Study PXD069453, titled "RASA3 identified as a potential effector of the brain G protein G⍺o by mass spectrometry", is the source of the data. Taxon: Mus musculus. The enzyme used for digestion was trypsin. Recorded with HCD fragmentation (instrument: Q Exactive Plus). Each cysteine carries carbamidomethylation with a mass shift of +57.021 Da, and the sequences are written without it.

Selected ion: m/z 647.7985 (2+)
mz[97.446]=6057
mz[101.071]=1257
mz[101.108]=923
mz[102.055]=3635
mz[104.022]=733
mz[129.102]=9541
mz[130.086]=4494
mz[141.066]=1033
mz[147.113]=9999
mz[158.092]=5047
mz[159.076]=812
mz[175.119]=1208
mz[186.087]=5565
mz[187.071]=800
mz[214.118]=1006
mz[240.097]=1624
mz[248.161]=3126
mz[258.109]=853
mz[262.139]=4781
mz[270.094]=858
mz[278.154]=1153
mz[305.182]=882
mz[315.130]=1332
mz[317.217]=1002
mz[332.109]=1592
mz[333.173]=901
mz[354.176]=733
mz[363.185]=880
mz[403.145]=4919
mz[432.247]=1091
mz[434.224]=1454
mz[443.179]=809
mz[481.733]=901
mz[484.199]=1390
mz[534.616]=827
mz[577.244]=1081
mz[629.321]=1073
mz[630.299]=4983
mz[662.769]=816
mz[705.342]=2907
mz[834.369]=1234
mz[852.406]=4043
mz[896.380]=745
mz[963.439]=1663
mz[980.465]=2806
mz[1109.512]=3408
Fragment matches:
147.113 y1
129.102 y1-H2O
186.087 b2
158.092 a2
262.139 y2
130.086 y1-NH3
852.406 y7
102.055 imm E
1109.512 y9
705.342 y6
980.465 y8
963.439 y8-NH3
240.097 int. EQ-H2O
315.130 b3
101.071 imm Q
577.244 y5
101.108 imm K
333.173 y3
481.733 y8-H2O++
258.109 int. EQ
159.076 int. AD-CO
187.071 int. AD
Candidates:
#1 NAEQFKDQ[Deamidated]ADK	0.90
PTMs: deamidation on Q8
Formula: C54H83N15O22
Mass error: -1.0 ppm
Matched intensity: 63%
Backbone bonds with an ion: 8 of 10
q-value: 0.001
Protein: Myosin-9 (Myh9, Q8VDD5)
Location: 1857-1867
Measured neutral mass: 1293.582 Da
Stretches of unproven order: N1-A2, D7-Q8